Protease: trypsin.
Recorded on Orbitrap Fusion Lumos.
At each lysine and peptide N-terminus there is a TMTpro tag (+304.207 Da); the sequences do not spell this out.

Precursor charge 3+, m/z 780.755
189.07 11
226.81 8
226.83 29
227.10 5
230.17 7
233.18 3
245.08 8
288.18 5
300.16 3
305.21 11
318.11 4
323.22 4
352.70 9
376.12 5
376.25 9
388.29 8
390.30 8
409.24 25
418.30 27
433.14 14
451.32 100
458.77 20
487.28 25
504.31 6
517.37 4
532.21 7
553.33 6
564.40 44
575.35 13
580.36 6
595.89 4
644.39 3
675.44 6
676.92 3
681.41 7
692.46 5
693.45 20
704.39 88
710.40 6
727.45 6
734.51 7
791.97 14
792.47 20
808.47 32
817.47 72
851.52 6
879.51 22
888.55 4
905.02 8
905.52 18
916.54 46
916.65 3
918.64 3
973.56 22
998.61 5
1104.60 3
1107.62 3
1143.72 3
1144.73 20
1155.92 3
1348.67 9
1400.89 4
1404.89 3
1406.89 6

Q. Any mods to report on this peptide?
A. Yes, it bears deamidation on Q15.

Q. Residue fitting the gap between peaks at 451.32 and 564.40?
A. Observed 113.08, residue mass 113.08, matched to leucine or isoleucine (L/I).

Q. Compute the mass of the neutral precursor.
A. With 1.00728 as the proton mass, (m/z − 1.00728) × 3 = 2339.243 Da.

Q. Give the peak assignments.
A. 189.07 int(GM); 245.08 int(ED); 300.16 int(DLA); 305.21 intact tag; 318.11 int(GME); 376.12 int(MED); 376.25 b1; 433.14 int(GMED); 451.32 y1; 504.31 b3; 564.40 y2; 575.35 b4; 675.44 y3-H2O; 693.45 y3; 704.39 b5; 808.47 y4; 817.47 b6; 879.51 y5; 888.55 a7; 916.54 b7; 973.56 b8; 1104.60 b9; 1107.62 y7; 1348.67 b11

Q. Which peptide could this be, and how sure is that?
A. AAGAELVGMEDLADQ[+0.9840]IK, confident

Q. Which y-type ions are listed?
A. y1, y2, y3, y4, y5 and y7.